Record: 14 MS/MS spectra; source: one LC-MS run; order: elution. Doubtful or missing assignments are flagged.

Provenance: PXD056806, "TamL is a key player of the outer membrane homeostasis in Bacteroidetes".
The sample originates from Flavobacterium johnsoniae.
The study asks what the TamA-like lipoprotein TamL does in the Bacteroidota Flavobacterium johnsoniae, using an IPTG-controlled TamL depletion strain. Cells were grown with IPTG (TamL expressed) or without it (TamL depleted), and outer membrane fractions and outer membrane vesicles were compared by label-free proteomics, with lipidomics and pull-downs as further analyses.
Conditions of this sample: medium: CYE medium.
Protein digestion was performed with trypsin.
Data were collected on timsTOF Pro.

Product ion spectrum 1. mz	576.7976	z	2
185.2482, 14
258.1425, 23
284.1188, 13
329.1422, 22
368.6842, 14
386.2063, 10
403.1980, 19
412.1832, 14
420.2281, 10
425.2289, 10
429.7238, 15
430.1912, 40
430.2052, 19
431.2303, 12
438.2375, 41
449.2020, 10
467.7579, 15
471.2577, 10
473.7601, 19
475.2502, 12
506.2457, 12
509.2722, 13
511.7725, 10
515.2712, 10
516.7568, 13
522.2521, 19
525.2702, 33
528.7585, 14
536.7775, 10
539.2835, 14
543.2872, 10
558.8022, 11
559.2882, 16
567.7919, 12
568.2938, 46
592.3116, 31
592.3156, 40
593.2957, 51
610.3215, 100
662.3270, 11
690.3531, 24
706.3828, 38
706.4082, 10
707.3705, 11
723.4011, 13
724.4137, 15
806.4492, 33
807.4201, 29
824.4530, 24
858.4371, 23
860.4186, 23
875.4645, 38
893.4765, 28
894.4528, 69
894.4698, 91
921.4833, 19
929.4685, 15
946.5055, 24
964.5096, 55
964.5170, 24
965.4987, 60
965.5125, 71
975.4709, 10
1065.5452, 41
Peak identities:
438.2375  y3 +YQK
539.2835  y4 +T
610.3215  y5 +A
723.4011  y6 +I
824.4530  y7 +T
893.4765  y8 +S(-18.01)
964.5096  y9 +A
1065.5452  y10 +T
329.1422  b4
430.1912  b5 +T
543.2872  b6 +I
258.1425  y2-17
420.2281  y3-18
522.2521  y4-17
592.3116  y5-18
593.2957  y5-17
706.3828  y6-17
806.4492  y7-18
807.4201  y7-17
875.4645  y8-18
946.5055  y9-18
473.7601  y9-18^2
412.1832  b5-18
525.2702  b6-18
860.4186  b9-18
567.7919  p-18^2
568.2938  p-17^2
Interpretation: STAS(-18.01)TIATYQK 65%; else STAST(-18.01)IATYQK 25%

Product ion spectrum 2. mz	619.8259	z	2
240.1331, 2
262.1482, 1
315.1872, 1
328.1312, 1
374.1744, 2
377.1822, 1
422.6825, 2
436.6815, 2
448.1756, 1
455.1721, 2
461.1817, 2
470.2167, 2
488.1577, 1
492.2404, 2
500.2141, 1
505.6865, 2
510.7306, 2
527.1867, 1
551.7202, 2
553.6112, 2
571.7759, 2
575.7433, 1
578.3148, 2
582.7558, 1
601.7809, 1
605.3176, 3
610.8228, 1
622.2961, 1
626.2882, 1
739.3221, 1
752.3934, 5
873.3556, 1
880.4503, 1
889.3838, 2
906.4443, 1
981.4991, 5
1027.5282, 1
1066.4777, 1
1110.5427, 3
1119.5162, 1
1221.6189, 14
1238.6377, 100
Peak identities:
262.1482  y2 +SR
492.2404  y4 +TE
752.3934  y6 +FL
880.4503  y7 +Q
981.4991  y8 +T
1110.5427  y9 +E
240.1331  b2-18
1238.6377  p
Interpretation: KETQFLTESR 98%

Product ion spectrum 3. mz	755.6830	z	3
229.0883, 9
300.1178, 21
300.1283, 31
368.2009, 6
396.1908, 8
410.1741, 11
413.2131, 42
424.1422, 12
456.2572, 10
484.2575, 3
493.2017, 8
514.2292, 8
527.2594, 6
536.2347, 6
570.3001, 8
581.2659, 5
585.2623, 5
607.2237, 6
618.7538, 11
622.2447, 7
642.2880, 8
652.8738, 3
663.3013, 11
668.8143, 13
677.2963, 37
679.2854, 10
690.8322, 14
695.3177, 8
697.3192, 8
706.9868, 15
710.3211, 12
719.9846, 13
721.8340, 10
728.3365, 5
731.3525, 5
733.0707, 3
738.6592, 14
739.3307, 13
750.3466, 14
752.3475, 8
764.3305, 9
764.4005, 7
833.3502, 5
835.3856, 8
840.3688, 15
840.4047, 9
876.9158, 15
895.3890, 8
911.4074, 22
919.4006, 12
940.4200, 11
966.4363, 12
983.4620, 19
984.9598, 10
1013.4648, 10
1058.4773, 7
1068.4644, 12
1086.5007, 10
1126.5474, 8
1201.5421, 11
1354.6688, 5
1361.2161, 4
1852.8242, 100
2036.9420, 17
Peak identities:
514.2292  y4
677.2963  y5 +Y
840.3688  y6 +Y
911.4074  y7 +A
663.3013  y11^2
1852.8242  y16
983.4620  y17^2 +I
2036.9420  y18 +A
300.1283  b3 +NNA
413.2131  b4 +I
527.2594  b5 +N
940.4200  b9
410.1741  y3-17
396.1908  b4-17
581.2659  b6-17
695.3177  b7-17
Interpretation: NNAINANNNLEATAYYSHDR 90%

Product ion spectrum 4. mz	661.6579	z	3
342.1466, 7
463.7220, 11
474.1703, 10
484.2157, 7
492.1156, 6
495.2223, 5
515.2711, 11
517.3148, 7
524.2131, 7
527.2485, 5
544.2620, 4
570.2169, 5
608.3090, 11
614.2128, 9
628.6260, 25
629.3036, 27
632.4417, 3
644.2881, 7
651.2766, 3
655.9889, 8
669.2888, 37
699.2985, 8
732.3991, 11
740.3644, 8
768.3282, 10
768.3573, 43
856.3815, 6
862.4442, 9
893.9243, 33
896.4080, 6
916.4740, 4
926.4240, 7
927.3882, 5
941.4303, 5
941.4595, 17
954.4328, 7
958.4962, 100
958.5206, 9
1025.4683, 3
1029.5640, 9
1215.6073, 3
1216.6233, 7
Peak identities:
517.3148  y4
732.3991  y6 +NT
958.4962  y8 +PE
515.2711  y9^2 +A
1215.6073  y10 +W
608.3090  y10^2
893.9243  y17^2
669.2888  b8
768.3573  b9 +V
954.4328  b10 +W
1025.4683  b11 +A
941.4595  y8-17
651.2766  b8-18
896.4080  b18-17^2
655.9889  p-17^3
Interpretation: VPGEGGGDVWAPENTDKVR 90%

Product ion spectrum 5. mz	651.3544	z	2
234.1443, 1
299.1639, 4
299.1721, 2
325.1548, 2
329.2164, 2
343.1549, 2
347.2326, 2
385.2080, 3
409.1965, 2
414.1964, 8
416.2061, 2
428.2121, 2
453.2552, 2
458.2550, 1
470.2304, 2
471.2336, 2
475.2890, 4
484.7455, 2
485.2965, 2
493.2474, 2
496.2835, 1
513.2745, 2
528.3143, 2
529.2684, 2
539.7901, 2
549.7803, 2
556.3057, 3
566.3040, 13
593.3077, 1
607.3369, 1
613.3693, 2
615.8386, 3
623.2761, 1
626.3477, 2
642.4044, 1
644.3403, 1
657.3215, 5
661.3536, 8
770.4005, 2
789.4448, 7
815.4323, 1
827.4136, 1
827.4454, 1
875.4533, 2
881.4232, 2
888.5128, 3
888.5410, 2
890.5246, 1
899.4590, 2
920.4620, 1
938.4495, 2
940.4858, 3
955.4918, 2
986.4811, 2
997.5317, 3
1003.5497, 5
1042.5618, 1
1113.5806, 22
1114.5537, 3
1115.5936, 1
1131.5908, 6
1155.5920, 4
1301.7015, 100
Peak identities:
234.1443  y2 +SK
347.2326  y3 +L
475.2890  y4 +Q
661.3536  y6 +GE
789.4448  y7 +K
888.5128  y8 +V
1003.5497  y9 +D
1131.5908  y10 +Q
566.3040  y10^2
615.8386  y11^2 +V
299.1721  b3 +AVQ
414.1964  b4 +D
513.2745  b5 +V
827.4136  b8 +KGE
955.4918  b9 +Q
1155.5920  b11 +LS
329.2164  y3-18
458.2550  y4-17
1113.5806  y10-18
1114.5537  y10-17
607.3369  y11-17^2
938.4495  b9-17
1301.7015  p
428.2121  internal GEQL
Interpretation: AVQDVKGEQLSK 99%

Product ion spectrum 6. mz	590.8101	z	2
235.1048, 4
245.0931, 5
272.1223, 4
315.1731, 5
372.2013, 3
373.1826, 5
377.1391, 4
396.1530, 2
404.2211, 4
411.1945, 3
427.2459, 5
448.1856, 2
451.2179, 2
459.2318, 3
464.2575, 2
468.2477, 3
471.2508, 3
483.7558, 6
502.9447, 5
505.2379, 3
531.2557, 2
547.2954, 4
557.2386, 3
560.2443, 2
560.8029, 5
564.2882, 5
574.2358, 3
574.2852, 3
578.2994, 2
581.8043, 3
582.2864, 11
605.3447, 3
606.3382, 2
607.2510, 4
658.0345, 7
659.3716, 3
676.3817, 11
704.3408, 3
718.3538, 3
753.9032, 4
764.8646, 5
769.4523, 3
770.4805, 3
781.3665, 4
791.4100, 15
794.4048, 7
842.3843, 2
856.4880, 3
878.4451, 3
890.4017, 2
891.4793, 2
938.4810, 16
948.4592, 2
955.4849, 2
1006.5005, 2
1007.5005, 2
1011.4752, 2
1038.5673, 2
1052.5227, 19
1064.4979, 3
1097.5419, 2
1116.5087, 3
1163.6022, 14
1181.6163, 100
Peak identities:
605.3447  y5
676.3817  y6 +A
791.4100  y7 +D
938.4810  y8 +F
1052.5227  y9 +N
505.2379  b4
1006.5005  b9
372.2013  b3-18
373.1826  b3-17
890.4017  b8-17
581.8043  p-18^2
448.1856  internal NFDA
1007.5005  b9 iso1
Interpretation: KNFDASMLVR 99%

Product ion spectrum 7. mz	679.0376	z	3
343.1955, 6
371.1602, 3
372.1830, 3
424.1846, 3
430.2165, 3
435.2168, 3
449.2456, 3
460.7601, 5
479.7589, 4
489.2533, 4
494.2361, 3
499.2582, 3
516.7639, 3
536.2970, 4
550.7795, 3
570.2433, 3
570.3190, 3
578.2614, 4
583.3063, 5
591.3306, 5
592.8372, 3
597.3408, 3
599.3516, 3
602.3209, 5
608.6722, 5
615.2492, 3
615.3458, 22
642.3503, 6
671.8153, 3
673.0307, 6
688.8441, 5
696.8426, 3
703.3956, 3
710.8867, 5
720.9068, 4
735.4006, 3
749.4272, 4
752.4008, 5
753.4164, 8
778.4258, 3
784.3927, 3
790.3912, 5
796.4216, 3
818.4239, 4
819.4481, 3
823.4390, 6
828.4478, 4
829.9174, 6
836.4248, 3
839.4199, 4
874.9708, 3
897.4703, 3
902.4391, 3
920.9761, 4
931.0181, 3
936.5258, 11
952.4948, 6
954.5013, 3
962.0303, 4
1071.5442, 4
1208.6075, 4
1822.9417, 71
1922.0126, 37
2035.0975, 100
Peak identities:
615.3458  y6
752.4008  y7 +H
823.4390  y8 +A
936.5258  y9 +I
1822.9417  y18
1922.0126  y19 +V
839.4199  b9
642.3503  b13^2
710.8867  b14^2 +H
343.1955  y3-17
597.3408  y6-18
952.4948  y19-18^2
829.9174  b17-17^2
673.0307  p-18^3
2035.0975  p
Interpretation: IVGET(-18.01)GGKDFIIAHPSANVK 20%; else IVGETGGKD(-18.01)FIIAHPSANVK 10%; else IVGE(-18.01)TGGKDFIIAHPSANVK 10%

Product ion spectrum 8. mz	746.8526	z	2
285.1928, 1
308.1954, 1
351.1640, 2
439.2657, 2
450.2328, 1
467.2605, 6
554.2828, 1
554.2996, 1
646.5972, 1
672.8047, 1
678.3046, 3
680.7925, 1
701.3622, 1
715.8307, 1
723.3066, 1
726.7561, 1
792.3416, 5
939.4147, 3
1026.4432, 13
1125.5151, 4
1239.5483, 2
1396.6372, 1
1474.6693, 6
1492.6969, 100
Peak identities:
678.3046  y6
792.3416  y7 +N
939.4147  y8 +F
1026.4432  y9 +S
1125.5151  y10 +V
1239.5483  y11 +N
467.2605  b5
554.2996  b6 +S
701.3622  b7 +F
351.1640  b4-17
450.2328  b5-17
439.2657  a5
1492.6969  p
Interpretation: PGVNVSFNSGNMNR 90%

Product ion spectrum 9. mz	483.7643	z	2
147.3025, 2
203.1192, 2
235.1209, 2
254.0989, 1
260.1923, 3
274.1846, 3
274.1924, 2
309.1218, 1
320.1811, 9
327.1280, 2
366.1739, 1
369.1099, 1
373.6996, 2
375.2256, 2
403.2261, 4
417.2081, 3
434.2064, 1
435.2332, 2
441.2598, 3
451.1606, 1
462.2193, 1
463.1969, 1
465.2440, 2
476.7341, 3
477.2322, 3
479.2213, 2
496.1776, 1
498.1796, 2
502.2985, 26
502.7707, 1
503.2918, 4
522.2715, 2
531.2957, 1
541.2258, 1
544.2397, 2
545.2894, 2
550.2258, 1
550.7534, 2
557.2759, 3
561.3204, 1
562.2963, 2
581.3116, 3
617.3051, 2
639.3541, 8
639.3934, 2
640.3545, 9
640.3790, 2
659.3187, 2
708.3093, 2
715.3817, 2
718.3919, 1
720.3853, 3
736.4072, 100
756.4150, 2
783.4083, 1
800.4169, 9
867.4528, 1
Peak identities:
274.1846  y2 +VR
403.2261  y3 +E
502.2985  y4 +V
639.3541  y5 +H
320.1811  y5^2
736.4072  y6 +P
867.4528  y7 +M
718.3919  y6-18
203.1192  a2
366.1739  internal HVE
465.2440  internal HVEV
562.2963  internal PHVEV
Interpretation: VMPHVEVR 99%

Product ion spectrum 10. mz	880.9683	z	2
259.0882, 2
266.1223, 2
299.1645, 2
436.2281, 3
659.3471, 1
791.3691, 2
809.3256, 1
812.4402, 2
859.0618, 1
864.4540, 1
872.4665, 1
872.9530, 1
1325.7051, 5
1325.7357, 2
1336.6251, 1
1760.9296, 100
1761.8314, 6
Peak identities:
1325.7051  y11
812.4402  y14^2 +QGL
266.1223  b2 +HQ
436.2281  b4 +GL
791.3691  b7 +PQ(+0.98)E
872.4665  p-17^2
1760.9296  p
Interpretation: HQGLPQ(+0.98)EVLNENLLR 80%

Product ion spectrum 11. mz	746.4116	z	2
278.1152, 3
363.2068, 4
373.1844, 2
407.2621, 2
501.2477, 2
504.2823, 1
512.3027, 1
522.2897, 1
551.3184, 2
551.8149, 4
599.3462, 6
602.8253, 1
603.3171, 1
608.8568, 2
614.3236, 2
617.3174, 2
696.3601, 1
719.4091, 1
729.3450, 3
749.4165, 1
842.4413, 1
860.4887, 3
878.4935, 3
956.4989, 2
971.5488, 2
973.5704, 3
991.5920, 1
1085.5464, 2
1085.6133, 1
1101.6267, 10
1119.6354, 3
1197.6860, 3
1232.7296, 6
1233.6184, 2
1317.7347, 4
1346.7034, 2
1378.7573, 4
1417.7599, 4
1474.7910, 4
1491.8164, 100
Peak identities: -
Interpretation: unknown

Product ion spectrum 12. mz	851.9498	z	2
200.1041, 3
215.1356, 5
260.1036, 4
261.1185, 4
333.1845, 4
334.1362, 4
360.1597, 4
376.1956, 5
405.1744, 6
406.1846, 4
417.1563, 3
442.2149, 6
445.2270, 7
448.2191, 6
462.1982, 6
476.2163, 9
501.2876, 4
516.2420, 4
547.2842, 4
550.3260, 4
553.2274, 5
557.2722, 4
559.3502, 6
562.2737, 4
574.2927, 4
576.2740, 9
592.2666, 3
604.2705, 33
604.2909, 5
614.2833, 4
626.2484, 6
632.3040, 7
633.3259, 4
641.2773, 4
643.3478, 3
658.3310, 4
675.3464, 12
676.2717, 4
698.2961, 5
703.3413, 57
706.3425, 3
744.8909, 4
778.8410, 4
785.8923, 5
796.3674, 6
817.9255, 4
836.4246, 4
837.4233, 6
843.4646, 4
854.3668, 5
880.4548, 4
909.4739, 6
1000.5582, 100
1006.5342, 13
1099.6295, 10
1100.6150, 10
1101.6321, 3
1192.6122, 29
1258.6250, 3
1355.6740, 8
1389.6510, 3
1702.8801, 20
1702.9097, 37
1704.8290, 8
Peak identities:
333.1845  y3 +GTR
559.3502  y5 +II
1000.5582  y9
1099.6295  y10 +V
550.3260  y10^2
200.1041  b3 +AAG
476.2163  b5 +EF
604.2705  b6 +Q
703.3413  b7 +V
448.2191  a5
576.2740  a6
675.3464  a7
405.1744  internal EFQ
442.2149  internal PC(+57.02)AL
462.1982  internal GEFQ
Interpretation: AAGEFQVPC(+57.02)ALIIGTR 50%

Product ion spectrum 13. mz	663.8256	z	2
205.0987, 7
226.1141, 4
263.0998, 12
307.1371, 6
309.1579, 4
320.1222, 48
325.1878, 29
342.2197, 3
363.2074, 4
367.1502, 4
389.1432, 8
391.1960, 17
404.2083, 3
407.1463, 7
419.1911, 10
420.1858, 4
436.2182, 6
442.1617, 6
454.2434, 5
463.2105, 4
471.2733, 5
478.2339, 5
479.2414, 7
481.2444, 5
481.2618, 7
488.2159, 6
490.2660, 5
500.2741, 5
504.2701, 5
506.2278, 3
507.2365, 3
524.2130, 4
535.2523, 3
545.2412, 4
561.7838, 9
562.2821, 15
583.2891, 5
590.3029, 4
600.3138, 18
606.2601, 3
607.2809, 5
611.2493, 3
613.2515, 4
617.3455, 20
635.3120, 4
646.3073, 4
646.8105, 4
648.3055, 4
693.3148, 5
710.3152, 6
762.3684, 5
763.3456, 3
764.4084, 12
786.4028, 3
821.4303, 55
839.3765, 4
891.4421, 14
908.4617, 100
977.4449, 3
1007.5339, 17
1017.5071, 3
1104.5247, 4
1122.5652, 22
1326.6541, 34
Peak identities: -
Interpretation: no confident match

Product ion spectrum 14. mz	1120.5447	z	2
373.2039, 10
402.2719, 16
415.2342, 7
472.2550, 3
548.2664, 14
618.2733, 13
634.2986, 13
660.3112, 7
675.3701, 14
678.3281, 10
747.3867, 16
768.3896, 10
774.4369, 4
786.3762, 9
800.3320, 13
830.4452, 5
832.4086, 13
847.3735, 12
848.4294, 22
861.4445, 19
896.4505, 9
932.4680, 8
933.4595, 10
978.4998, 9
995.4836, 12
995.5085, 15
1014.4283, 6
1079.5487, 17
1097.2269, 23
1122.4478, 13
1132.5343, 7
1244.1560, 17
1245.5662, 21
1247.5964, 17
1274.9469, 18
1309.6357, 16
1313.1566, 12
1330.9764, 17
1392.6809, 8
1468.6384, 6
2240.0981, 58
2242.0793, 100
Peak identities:
402.2719  y4
675.3701  y7 +SAN(+0.98)
861.4445  y9 +DA
932.4680  y10 +A
1392.6809  y14
634.2986  b5
747.3867  b6 +L
848.4294  b7 +T
995.5085  b8 +F
2240.0981  p
Interpretation: NGIWYLTFTPDADASAN(+0.98)GVVK 85%